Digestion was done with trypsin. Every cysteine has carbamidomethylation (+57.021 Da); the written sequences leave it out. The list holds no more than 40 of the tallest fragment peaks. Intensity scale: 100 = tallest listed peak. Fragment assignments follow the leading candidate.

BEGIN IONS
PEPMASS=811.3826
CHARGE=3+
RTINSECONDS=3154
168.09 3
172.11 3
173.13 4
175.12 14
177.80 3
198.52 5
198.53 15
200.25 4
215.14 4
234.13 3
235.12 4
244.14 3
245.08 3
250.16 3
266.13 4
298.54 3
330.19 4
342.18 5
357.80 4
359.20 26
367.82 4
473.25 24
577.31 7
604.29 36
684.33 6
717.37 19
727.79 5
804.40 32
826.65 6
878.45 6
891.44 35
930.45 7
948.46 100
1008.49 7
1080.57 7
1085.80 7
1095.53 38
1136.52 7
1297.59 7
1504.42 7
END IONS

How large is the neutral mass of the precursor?
Neutral mass = 3 × (m/z − 1.00728) = 2431.126 Da.

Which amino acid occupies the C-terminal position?
Arginine, written R.

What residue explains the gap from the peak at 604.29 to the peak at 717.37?
The peaks are 113.08 apart, matching leucine or isoleucine (L/I) with residue mass 113.08.

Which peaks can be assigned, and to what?
y1 = 175.12, y3 = 359.20, y4 = 473.25, y5 = 604.29, y6 = 717.37, y7 = 804.40, y8 = 891.44, y9 = 948.46, y10 = 1095.53, b5 = 577.31, b8 = 878.45, y2-H2O = 244.14, y3-NH3 = 342.18, y9-H2O = 930.45, b3-H2O = 330.19, internal PH = 235.12, internal HQ = 266.13

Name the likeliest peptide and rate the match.
LPHQTPGFEESNFGSSLMNPSR
Confidence: confident, 99%

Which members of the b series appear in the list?
b5 and b8.

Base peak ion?
mz=948.46; ion=y9; description=the last 9 residues (GSSLMNPSR), charge 1+

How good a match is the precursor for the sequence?
That is an error of +1.4 ppm, since the calculated m/z is 811.3815.

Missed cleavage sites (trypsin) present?
Missed sites: 0.